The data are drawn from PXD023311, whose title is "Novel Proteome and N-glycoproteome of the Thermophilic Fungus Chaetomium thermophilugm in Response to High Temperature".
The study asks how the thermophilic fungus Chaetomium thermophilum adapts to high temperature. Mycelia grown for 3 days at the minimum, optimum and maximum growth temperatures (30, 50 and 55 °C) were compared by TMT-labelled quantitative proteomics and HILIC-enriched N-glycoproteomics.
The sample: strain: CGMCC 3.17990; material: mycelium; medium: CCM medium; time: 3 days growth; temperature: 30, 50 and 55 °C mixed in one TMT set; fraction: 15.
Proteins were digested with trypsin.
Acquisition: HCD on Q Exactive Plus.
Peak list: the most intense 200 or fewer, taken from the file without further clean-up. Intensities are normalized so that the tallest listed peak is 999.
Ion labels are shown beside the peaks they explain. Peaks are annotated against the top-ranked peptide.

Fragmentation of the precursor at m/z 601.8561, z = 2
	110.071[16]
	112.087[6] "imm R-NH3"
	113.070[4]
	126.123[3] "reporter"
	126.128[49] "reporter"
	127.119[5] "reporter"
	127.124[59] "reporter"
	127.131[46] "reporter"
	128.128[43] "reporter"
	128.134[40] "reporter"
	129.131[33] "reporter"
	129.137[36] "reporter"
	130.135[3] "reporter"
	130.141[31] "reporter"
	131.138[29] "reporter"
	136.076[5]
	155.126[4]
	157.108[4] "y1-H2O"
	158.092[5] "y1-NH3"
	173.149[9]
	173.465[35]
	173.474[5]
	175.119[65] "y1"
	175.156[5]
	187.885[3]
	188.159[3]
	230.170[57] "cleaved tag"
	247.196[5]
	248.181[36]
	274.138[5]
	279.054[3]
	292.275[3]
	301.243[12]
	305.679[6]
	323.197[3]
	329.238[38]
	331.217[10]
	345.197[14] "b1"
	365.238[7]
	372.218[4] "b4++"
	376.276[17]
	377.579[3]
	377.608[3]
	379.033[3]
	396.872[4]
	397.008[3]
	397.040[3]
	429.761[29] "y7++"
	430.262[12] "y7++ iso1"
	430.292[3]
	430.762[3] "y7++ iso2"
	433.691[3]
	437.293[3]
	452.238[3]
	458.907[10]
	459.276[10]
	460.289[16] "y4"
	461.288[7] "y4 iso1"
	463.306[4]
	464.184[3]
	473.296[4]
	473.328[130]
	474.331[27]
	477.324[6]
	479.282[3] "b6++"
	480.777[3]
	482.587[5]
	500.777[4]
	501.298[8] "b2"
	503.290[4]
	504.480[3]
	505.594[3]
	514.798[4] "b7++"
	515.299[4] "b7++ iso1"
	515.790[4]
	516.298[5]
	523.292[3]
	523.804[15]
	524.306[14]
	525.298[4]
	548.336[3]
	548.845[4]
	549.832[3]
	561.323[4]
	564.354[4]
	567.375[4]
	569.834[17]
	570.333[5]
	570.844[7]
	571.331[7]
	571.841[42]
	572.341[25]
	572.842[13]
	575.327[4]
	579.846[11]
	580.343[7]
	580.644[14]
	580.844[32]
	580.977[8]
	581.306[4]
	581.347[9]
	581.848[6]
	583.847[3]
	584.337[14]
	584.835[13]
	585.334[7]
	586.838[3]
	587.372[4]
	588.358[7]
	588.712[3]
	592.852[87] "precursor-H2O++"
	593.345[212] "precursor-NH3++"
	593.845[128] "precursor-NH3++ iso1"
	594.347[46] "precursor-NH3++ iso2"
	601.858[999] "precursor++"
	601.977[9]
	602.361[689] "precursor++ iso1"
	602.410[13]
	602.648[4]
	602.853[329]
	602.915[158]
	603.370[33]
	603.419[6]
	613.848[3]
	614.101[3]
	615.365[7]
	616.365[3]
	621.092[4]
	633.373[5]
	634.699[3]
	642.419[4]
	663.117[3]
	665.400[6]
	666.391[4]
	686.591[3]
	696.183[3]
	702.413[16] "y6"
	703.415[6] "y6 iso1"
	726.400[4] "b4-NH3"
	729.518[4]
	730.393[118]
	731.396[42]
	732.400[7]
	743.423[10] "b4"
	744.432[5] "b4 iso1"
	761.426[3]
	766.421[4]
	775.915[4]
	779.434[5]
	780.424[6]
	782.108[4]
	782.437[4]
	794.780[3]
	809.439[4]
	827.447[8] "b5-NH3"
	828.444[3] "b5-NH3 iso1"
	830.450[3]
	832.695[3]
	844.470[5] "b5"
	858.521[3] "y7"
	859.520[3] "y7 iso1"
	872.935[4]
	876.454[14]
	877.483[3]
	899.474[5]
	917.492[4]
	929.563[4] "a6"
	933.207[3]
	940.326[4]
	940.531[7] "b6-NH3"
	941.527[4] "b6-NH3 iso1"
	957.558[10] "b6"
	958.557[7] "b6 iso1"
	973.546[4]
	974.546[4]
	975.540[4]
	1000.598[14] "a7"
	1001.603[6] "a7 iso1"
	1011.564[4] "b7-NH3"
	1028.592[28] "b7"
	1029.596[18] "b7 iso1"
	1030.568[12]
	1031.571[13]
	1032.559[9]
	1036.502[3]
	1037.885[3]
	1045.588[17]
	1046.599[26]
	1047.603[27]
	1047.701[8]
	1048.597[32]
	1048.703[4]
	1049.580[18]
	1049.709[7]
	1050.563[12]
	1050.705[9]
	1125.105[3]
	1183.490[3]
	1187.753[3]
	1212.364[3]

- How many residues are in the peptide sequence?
  Length: 8 residues.

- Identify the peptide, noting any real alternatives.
  [+229.1629]-DRIETIAR (confidence 95%)

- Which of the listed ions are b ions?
  b1, b2, b4, b5, b6 and b7.